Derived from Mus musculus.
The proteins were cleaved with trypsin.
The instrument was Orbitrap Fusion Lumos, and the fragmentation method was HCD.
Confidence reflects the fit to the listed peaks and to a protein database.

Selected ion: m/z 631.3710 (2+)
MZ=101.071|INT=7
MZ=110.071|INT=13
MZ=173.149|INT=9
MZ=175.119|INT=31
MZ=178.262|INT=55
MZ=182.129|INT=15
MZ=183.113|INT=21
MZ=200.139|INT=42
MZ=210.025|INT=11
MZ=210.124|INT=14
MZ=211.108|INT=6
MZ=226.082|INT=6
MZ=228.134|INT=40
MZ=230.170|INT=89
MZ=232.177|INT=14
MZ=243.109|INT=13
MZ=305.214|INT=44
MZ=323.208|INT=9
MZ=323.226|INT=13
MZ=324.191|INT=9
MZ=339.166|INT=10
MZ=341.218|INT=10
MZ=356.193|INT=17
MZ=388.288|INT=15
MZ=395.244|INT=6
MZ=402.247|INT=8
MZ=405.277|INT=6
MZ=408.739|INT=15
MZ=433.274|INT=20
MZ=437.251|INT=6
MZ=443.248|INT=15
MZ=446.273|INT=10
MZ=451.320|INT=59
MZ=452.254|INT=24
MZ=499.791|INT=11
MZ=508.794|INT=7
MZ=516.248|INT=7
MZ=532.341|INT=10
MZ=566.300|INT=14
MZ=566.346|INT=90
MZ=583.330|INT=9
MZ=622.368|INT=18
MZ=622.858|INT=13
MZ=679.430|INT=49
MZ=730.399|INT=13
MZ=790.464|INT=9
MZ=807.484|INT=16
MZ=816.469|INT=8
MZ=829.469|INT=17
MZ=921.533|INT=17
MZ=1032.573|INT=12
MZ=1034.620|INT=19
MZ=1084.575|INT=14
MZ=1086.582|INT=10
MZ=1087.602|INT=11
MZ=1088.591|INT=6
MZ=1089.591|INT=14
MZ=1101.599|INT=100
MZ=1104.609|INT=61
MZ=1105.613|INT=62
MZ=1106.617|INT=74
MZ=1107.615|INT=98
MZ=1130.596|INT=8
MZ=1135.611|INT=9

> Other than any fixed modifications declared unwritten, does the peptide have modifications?
Yes, it carries a TMTpro tag on the N-terminus.

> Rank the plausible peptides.
(tmtpro)-QVFHSLAR, confident, 99%

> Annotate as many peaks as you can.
{"101.071": "Imm-Q", "110.071": "Imm-H", "175.119": "y1", "305.214": "intact tag", "405.277": "a1", "408.739": "b4^2", "433.274": "b1", "443.248": "b5-H2O^2", "446.273": "y4", "452.254": "b5^2", "499.791": "b6-H2O^2", "508.794": "b6^2", "532.341": "b2", "566.300": "y5-NH3", "583.330": "y5", "622.368": "precursor-H2O^2", "622.858": "precursor-NH3^2", "730.399": "y6", "816.469": "b4", "829.469": "y7"}

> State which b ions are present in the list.
b1, b2, b4, b5 and b6.

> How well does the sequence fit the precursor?
A theoretical m/z of 631.3704 puts the error at +0.9 ppm.

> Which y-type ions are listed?
y1, y4, y5, y6 and y7.